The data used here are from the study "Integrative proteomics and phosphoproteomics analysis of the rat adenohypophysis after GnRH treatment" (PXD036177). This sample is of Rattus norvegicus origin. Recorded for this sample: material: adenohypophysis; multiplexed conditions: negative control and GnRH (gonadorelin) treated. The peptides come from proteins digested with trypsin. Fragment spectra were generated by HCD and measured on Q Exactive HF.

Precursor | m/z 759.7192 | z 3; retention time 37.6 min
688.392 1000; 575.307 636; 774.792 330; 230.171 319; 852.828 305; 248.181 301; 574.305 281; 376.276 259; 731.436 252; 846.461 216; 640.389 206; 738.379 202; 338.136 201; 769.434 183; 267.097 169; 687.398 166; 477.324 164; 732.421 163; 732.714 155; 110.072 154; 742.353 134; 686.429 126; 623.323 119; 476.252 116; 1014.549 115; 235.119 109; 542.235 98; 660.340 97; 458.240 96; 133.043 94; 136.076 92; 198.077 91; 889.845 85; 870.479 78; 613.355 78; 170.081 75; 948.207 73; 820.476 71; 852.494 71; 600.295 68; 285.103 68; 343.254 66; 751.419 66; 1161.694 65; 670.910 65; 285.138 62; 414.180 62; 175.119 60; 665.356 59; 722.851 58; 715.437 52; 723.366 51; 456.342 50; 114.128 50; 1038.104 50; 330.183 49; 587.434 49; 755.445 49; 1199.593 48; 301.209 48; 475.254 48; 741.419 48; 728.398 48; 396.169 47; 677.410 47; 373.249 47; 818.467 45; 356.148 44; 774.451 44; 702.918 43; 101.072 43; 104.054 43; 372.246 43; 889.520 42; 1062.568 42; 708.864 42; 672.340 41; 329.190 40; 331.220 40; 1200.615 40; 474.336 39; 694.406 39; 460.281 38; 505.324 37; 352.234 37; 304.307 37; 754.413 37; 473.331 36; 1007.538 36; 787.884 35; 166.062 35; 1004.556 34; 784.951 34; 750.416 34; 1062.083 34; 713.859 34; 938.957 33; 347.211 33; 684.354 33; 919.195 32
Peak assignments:
y1 376.276
y2 477.324
y3 640.389
y4 769.434
y5 870.479
b1 343.254
b2 456.342
b4 686.429
b5 846.461
b7 1014.549
y4-H2O 751.419
a5 818.467
parent-CH4SO+++ 738.379
M immonium 104.054
C(cam) immonium 133.043
Y immonium 136.076
intact tag 230.171
Suggested sequence: [+229.1629]-LLTEC[+57.0215]PAMM[+15.9949]DTEYTK[+229.1629] (toss-up); [+229.1629]-LLTEC[+57.0215]PAM[+15.9949]MDTEYTK[+229.1629] (toss-up)
These differ only in where the modification sits.
Protein: Exportin-2 (Cse1l, A0ABK0L107); Protein's organism: Rattus norvegicus